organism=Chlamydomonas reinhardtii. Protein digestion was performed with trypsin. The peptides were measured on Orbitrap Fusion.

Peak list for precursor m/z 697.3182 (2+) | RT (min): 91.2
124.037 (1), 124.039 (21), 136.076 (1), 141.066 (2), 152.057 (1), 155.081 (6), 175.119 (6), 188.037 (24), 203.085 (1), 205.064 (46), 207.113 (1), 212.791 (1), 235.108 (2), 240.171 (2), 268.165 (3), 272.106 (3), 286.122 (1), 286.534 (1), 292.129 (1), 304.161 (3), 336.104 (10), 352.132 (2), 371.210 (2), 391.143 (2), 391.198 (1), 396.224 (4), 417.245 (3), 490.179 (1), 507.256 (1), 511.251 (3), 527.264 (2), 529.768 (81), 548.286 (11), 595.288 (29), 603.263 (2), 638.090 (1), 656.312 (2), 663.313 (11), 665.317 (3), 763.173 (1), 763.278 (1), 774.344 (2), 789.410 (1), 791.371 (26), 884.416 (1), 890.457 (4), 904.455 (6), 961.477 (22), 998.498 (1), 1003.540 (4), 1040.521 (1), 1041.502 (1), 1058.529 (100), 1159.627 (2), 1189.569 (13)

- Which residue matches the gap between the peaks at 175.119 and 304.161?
  The two peaks differ by 129.042; this matches glutamate (E), residue mass 129.043.

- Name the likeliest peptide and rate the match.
  - GM[Oxidation]MPGIQDMLER	99%

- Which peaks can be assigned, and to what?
  1058.529 → y9
529.768 → y9++
205.064 → b2
595.288 → y10++
791.371 → y6
961.477 → y8
1189.569 → y10
548.286 → y4
663.313 → y5
336.104 → b3
175.119 → y1
904.455 → y7
155.081 → internal PG
396.224 → internal PGIQ
304.161 → y2
665.317 → p-CH4SO++
268.165 → internal PGI
511.251 → internal PGIQD
417.245 → y3
272.106 → b3-CH4SO
603.263 → b6
774.344 → y6-NH3
141.066 → b2-CH4SO
1041.502 → y9-NH3
286.122 → internal MPG
1040.521 → y9-H2O
490.179 → b5

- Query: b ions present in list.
  b2, b3, b5 and b6.

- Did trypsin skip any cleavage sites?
  None.